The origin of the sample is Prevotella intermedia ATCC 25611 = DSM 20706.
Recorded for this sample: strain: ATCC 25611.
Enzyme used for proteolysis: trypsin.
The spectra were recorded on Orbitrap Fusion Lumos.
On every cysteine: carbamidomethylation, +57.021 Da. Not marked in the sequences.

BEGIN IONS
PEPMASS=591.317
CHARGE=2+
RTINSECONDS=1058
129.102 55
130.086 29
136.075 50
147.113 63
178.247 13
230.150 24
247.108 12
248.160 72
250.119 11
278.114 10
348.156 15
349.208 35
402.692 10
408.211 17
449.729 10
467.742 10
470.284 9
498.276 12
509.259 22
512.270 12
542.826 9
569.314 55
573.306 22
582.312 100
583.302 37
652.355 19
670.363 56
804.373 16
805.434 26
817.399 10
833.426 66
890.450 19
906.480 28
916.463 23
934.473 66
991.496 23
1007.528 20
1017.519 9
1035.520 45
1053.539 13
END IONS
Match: RQNVATYTTK, probability 99%
PTMs: none
Molecular formula: C50H84N16O17
Theoretical neutral mass: 1180.6200 Da
Order not shown by the fragments: R1-V4
Peak labels: {"147.113": "y1", "248.160": "y2", "349.208": "y3", "512.270": "y4", "498.276": "b4", "569.314": "b5", "670.363": "b6", "833.426": "b7", "934.473": "b8", "467.742": "b8++", "1035.520": "b9", "129.102": "y1-H2O", "130.086": "y1-NH3", "230.150": "y2-H2O", "652.355": "b6-H2O", "408.211": "b7-H2O++", "916.463": "b8-H2O", "1017.519": "b9-H2O", "509.259": "b9-H2O++", "470.284": "a4", "805.434": "a7", "906.480": "a8", "1007.528": "a9", "582.312": "parent-H2O++", "136.075": "imm. Y"}